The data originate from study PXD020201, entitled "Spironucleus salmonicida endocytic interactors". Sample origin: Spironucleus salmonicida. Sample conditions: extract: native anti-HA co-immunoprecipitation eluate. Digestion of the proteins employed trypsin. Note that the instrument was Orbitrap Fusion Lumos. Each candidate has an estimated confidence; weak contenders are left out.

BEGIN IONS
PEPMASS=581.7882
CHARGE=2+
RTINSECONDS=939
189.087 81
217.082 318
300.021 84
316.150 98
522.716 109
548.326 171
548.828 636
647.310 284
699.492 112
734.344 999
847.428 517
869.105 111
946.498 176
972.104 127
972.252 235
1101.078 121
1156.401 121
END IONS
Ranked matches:
1. SEVLSTENQR (confidence 90%)
Precursor mass error: -0.6 ppm | Share of listed intensity explained: 58% | Cleavages seen: 4 of 9 | Measured neutral mass: 1161.562 Da
Identified fragments:
647.310  y_5+
734.344  y_6+
847.428  y_7+
946.498  y_8+
217.082  b_2+
316.150  b_3+
189.087  a_2+